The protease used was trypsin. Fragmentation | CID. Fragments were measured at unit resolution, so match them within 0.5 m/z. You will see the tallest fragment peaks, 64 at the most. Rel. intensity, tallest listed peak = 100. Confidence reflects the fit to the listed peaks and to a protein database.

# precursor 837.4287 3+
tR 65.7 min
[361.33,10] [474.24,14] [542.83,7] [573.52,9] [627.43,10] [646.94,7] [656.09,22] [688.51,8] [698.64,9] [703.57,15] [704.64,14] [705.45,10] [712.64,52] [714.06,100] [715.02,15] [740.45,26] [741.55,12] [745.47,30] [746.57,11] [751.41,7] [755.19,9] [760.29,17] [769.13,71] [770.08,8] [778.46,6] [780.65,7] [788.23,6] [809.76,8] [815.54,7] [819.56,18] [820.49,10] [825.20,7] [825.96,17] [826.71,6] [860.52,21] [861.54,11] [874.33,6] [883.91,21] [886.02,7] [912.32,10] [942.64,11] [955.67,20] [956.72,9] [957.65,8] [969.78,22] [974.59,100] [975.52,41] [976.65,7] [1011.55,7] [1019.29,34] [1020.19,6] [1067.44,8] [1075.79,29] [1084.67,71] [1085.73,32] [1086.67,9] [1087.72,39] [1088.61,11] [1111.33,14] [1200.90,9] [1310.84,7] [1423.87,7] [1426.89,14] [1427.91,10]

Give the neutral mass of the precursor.
2509.264 Da, the result of (m/z minus 1.00728) times 3.

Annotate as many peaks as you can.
{"y3+": 361.33, "y4+": 474.24, "y5+": 573.52, "y6+": 688.51, "y7+": 745.47, "y8+": 860.52, "y9+": 974.59, "y10+": 1087.72, "y11+": 1200.90, "y13+": 1426.89, "y13++": 714.06, "y14++": 778.46, "y16++": 886.02, "y17++": 942.64, "b5+": 627.43, "b6+": 740.45, "b8+": 955.67, "b9+": 1084.67, "b9++": 542.83, "b11+": 1310.84, "b11++": 656.09, "b12+": 1423.87, "b12++": 712.64, "b13++": 769.13, "b14++": 825.96, "b15++": 883.91, "b16++": 912.32, "b17++": 969.78, "b18++": 1019.29, "b19++": 1075.79, "b20++": 1111.33, "b11-H2O++": 646.94, "b12-H2O++": 703.57, "b13-H2O++": 760.29, "b6+ M+1": 741.55, "y7+ M+1": 746.57, "y8+ M+1": 861.54, "b8+ M+1": 956.72, "y9+ M+1": 975.52, "b9+ M+1": 1085.73, "y10+ M+1": 1088.61, "y13+ M+1": 1427.91}

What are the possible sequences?
LRDEILSQEPELINDGDVLADR (prob. 99%)

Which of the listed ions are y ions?
y3, y4, y5, y6, y7, y8, y9, y10, y11, y13, y14, y16 and y17.

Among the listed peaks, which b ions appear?
b5, b6, b8, b9, b11, b12, b13, b14, b15, b16, b17, b18, b19 and b20.

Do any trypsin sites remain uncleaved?
Yes; the enzyme missed 1, after R2.